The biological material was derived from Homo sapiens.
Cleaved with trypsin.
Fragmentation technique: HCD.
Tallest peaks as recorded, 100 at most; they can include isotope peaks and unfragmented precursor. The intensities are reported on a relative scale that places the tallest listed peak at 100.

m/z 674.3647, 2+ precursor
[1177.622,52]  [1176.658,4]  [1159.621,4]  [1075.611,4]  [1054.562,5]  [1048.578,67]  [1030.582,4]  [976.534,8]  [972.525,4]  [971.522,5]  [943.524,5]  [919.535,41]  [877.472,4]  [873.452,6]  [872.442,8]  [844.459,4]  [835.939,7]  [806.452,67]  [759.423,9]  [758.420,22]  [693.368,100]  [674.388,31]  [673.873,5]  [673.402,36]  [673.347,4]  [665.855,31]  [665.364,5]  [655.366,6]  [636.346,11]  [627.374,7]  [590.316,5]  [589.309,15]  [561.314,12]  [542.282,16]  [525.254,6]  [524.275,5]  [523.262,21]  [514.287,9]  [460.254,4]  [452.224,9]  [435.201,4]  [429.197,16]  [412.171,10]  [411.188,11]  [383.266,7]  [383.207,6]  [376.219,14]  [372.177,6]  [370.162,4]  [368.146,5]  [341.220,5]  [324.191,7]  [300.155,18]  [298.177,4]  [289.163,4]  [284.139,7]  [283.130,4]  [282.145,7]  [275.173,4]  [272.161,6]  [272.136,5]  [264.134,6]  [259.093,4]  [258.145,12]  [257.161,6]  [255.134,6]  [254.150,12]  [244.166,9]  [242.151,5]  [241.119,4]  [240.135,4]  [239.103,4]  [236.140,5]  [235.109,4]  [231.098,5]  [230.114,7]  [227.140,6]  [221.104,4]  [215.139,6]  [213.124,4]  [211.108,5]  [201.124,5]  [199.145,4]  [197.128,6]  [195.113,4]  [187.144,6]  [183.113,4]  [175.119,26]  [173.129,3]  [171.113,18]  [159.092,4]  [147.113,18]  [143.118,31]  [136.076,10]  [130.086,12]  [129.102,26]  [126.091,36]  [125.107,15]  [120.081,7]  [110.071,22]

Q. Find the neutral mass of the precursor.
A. 1346.715 Da; that is (m/z − 1.00728) times 2.

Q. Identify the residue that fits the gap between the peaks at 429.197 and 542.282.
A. gap=113.085; residue=leucine or isoleucine (L/I); residue mass=113.084

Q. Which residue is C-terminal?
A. Arginine (R)

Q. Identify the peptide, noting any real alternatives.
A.
1) (+42.01)-KEELIGIAYNR, very strong

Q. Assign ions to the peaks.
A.
* 136.076 = immonium Y
* 143.118 = a1
* 171.113 = b1
* 175.119 = y1
* 231.098 = internal-EE-CO
* 235.109 = internal-AY
* 242.151 = internal-GIA
* 259.093 = internal-EE
* 272.136 = y2-NH3
* 272.161 = a2
* 282.145 = b2-H2O
* 283.130 = b2-NH3
* 289.163 = y2
* 300.155 = b2
* 372.177 = internal-EEL
* 411.188 = b3-H2O
* 412.171 = b3-NH3
* 429.197 = b3
* 435.201 = y3-NH3
* 452.224 = y3
* 514.287 = a4
* 523.262 = y4
* 524.275 = b4-H2O
* 525.254 = b4-NH3
* 542.282 = b4
* 589.309 = y10++
* 627.374 = a5
* 636.346 = y5
* 655.366 = b5
* 665.364 = parent-H2O++
* 665.855 = parent-NH3++
* 693.368 = y6
* 806.452 = y7
* 919.535 = y8
* 1048.578 = y9
* 1177.622 = y10

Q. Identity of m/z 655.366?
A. m/z 655.366 is labelled b5, which refers to the first 5 residues (KEELI), charge 1+.

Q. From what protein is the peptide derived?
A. Fermitin family homolog 2 (FERMT2, Q96AC1), residues 582 to 592.

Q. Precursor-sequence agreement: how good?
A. Error in ppm: -3.4 (calculated m/z 674.3670).